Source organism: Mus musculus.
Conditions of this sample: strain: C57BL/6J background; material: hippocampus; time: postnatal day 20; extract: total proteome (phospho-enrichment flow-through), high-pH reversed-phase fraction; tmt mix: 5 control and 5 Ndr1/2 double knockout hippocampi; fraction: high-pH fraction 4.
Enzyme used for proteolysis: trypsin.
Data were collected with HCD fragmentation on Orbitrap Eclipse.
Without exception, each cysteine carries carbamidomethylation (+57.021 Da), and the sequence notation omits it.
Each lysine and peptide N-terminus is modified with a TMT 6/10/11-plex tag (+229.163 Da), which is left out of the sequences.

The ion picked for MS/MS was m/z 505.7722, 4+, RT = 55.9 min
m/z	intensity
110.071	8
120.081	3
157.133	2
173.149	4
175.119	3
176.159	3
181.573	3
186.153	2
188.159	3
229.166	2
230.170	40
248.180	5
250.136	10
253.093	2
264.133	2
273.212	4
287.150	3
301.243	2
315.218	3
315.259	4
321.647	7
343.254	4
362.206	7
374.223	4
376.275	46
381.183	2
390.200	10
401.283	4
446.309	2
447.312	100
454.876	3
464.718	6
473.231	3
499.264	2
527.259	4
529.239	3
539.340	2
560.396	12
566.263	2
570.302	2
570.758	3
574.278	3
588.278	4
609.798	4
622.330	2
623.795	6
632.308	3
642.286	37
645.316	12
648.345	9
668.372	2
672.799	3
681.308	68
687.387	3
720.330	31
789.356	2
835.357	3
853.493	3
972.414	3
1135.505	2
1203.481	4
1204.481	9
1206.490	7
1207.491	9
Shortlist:
- CHDFRETADVIAK (99%)
Precursor mass error: -0.8 ppm | Intensity explained: 66% | Cleavages seen: 11 of 12 | Source protein: Trafficking protein particle complex subunit 3 (Trappc3, O55013) | Protein positions: 68-80 | Organism: Mus musculus
Peak assignments:
110.071 H immonium
120.081 F immonium
230.170 intact tag
253.093 int(HD)
264.133 b2(2+)
321.647 b3(2+)
362.206 a1
376.275 y1
390.200 b1
447.312 y2
464.718 b5-NH3(2+)
473.231 b5(2+)
499.264 a2
527.259 b2
529.239 b6-NH3(2+)
560.396 y3
588.278 b7(2+)
623.795 b8(2+)
642.286 b3
672.799 b9-NH3(2+)
681.308 b9(2+)
789.356 b4